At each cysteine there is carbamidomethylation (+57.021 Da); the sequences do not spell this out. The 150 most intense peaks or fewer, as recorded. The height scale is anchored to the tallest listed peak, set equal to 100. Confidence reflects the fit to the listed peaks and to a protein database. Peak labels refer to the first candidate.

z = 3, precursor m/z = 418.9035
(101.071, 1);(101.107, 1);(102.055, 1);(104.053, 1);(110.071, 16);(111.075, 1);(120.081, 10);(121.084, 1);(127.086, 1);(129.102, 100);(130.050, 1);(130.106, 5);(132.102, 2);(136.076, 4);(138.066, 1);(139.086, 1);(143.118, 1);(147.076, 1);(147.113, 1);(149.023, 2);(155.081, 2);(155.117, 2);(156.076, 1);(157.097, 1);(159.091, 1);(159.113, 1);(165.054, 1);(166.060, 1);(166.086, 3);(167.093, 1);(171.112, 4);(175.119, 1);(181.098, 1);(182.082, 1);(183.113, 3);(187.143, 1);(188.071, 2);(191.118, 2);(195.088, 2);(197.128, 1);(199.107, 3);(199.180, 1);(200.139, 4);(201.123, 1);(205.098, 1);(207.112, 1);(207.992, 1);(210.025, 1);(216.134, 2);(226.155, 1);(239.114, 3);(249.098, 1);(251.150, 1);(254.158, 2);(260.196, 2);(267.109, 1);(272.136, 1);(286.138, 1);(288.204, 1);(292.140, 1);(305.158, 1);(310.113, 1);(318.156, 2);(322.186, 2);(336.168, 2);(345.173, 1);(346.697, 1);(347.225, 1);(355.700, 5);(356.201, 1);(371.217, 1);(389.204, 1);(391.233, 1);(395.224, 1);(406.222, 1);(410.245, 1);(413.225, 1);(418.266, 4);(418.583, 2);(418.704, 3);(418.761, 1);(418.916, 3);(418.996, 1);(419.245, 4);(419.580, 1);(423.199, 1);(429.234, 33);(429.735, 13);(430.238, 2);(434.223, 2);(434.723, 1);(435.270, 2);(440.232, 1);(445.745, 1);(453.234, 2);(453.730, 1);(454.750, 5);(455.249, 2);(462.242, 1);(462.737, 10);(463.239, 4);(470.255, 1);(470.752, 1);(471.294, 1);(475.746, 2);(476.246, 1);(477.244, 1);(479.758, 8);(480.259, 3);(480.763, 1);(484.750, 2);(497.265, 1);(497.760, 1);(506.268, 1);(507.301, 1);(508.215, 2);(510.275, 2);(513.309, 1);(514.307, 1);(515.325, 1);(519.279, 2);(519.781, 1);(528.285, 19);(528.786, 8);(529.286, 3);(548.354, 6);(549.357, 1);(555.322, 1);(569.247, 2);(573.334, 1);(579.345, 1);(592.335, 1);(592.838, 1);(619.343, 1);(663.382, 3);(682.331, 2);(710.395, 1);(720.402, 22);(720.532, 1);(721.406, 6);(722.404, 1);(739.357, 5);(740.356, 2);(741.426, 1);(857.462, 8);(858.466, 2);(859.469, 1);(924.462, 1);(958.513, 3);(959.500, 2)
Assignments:
101.107 imm K
110.071 imm H
111.075 imm H 13C
120.081 imm F
121.084 imm F 13C
166.086 y1
167.093 internal HG-CO
171.112 internal PT-CO
181.098 internal PT-H2O
183.113 b2-NH3
195.088 internal HG
199.107 internal PT
200.139 b2
226.155 internal KP
239.114 internal TH
286.138 internal GDI
305.158 y2-NH3
310.113 internal HGD
318.156 internal PTH-H2O
322.186 y2
336.168 internal PTH
345.173 b7-H2O^2+
395.224 y10^3+
413.225 parent-NH3^3+
423.199 internal HGDI
429.234 y7^2+
429.735 y7^2+ 13C
430.238 y7^2+ 13C2
435.270 y3
470.752 y8-H2O^2+
479.758 y8^2+
480.259 y8^2+ 13C
480.763 y8^2+ 13C2
508.215 internal PTHGD
519.279 y9-H2O^2+
519.781 y9-H2O^2+ 13C
528.285 y9^2+
528.786 y9^2+ 13C
529.286 y9^2+ 13C2
548.354 y4
549.357 y4 13C
592.335 y10^2+
592.838 y10^2+ 13C
663.382 y5
720.402 y6
721.406 y6 13C
722.404 y6 13C2
857.462 y7
858.466 y7 13C
859.469 y7 13C2
958.513 y8
Candidate: AKPTHGDIIRF [near certain, 99%]
Modifications: none
Formula: C57H91N17O15
Calculated monoisotopic mass: 1253.6881 Da
Bonds covered: 10 of 10
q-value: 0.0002
Protein's organism: Homo sapiens

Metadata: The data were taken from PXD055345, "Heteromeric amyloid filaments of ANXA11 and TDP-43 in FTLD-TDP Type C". The origin of the sample is Homo sapiens. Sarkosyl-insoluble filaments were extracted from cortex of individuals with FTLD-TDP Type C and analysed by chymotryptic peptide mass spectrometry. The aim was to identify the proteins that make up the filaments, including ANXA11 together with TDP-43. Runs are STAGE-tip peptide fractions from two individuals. Digestion protease: chymotrypsin. Acquired on Q Exactive Plus with HCD.